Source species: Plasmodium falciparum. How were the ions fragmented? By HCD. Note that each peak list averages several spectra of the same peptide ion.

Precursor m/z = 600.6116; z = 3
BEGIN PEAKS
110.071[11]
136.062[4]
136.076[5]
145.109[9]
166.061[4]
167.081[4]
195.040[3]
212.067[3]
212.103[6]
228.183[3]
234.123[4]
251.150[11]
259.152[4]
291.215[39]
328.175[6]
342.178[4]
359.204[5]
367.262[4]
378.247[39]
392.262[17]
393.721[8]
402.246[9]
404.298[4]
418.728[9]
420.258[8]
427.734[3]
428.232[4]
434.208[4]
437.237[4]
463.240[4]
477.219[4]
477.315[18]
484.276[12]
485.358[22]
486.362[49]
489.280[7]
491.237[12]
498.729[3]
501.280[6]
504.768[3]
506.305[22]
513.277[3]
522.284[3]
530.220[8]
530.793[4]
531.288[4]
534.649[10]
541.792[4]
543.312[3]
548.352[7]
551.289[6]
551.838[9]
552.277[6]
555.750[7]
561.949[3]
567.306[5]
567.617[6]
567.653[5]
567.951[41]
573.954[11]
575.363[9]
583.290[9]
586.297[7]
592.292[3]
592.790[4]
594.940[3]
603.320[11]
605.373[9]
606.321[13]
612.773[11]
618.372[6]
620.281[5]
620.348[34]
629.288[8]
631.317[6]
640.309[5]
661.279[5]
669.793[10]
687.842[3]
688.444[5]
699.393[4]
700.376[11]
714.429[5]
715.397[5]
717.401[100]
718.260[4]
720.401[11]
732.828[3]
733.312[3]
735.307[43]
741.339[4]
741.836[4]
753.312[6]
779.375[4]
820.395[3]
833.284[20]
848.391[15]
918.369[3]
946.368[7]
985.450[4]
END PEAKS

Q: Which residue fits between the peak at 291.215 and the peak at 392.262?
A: A gap of 101.047 fits threonine (T), residue mass 101.048.

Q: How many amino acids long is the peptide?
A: Residues: 12.

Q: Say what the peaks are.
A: y1+ = 291.215, y2+ = 392.262, y3+ = 506.305, y4+ = 620.348, y5+ = 717.401, y5++ = 359.204, y6++ = 427.734, y7++ = 484.276, y8++ = 541.792, y10++ = 687.842, b1+ = 259.152, b4+ = 718.260, b5+ = 833.284, b6+ = 946.368, y3-NH3+ = 489.280, y4-NH3+ = 603.320, y5-H2O+ = 699.393, y5-NH3+ = 700.376, y6-H2O++ = 418.728, b2-H3PO4+ = 328.175, b3-H3PO4+ = 491.237, b4-H3PO4+ = 620.281, b5-H3PO4+ = 735.307, b6-H3PO4+ = 848.391, b7-H3PO4+ = 985.450, a6+ = 918.369, prec-H3PO4+++ = 567.951, prec-NH3+++ = 594.940, int(PN) = 212.103, int(IH) = 251.150, imm H = 110.071, imm Y = 136.076, tag ion = 145.109, y6++ iso1 = 428.232

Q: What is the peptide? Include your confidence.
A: [+144.1021]-NS[+79.9663]YEDIHPNNTK[+144.1021]
ID confidence: 99%
Other possibilities: none found

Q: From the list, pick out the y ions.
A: y1, y2, y3, y4, y5, y6, y7, y8 and y10.